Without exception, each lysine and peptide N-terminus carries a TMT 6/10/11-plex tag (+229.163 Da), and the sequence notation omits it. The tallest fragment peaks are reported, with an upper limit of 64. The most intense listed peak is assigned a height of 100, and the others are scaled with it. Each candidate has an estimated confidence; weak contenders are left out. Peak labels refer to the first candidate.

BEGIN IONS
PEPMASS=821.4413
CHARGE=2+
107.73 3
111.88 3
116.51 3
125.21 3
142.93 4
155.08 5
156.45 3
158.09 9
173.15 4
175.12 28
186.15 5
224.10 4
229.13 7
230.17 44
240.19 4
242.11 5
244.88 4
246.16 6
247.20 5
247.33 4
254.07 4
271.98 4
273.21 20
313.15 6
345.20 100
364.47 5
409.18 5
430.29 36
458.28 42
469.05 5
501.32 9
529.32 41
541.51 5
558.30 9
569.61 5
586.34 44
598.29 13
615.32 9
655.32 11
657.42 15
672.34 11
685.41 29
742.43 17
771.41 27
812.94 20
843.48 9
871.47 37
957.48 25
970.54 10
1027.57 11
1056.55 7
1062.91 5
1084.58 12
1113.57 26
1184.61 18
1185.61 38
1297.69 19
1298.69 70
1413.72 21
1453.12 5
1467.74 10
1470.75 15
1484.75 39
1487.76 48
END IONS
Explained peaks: 175.12 = y1 +R, 246.16 = y2 +A, 558.30 = y5 +PSQ, 615.32 = y6 +G, 672.34 = y7 +G, 771.41 = y8 +V, 957.48 = y10 +GE, 1056.55 = y11 +V, 1113.57 = y12 +G, 1184.61 = y13 +A, 1297.69 = y14 +L, 345.20 = b1 +D, 458.28 = b2 +L, 529.32 = b3 +A, 586.34 = b4 +G, 685.41 = b5 +V, 742.43 = b6 +G, 871.47 = b7 +E, 970.54 = b8 +V, 1027.57 = b9 +G, 1084.58 = b10 +G, 158.09 = y1-NH3, 229.13 = y2-NH3, 598.29 = y6-NH3, 655.32 = y7-NH3, 430.29 = a2, 501.32 = a3, 657.42 = a5, 843.48 = a7, 155.08 = internal GP, 224.10 = internal GPS-H2O, 242.11 = internal GPS, 313.15 = internal PSQ, 230.17 = whole tag
Best candidate: DLAGVGEVGGPSQAR
How sure: 0.99
Other contenders: none
Intensity explained: 65% | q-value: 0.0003 | Neutral mass: 1640.868 Da | Stretches of unproven order: P11-Q13

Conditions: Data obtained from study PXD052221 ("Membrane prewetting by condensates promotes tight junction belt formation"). The sample was prepared from Canis lupus familiaris. Recorded for this sample: strain: MDCK-II. Protease used: trypsin. The data come from Orbitrap Fusion Lumos.